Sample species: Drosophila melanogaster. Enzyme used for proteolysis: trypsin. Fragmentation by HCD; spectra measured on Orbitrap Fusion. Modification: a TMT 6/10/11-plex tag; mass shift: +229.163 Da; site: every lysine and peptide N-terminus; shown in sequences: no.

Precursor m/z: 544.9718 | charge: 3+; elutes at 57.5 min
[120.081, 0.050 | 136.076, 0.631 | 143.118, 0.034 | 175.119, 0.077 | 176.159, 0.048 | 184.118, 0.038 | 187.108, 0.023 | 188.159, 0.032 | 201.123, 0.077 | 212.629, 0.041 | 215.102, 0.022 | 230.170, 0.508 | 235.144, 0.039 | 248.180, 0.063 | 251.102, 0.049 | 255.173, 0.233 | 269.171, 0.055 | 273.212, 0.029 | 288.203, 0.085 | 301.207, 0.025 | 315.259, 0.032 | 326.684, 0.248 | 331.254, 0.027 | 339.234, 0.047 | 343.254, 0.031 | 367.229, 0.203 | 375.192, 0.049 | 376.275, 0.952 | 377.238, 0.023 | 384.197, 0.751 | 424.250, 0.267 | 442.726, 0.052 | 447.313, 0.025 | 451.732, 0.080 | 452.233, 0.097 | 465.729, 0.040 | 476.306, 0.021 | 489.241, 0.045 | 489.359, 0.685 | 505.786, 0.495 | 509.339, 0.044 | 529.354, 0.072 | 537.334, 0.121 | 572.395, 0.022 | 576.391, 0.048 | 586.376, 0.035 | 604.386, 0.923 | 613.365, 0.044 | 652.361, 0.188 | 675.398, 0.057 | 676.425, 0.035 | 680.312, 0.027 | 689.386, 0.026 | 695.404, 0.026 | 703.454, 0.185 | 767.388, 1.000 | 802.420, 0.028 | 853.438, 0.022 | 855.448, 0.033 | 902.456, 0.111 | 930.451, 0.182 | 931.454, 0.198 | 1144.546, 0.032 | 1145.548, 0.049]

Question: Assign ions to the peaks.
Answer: y1 376.275, y2 489.359, y3 604.386, y4 703.454, b1 367.229, b1(2+) 184.118, b2 424.250, b2(2+) 212.629, b3 537.334, b3(2+) 269.171, b4 652.361, b4(2+) 326.684, b5 767.388, b5(2+) 384.197, b6 930.451, b6(2+) 465.729, b8 1144.546, y3-H2O 586.376, b5-H2O(2+) 375.192, a1 339.234, a3 509.339, a6 902.456, internal-VD-CO 187.108, internal-VD 215.102, Y immonium 136.076, tag ion 230.170, b6 iso1 931.454

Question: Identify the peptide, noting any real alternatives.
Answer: HGIDDYVDIK
Posterior probability: 99%

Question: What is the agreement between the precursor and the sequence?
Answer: Theoretical m/z = 544.9714, thus error = +0.7 ppm.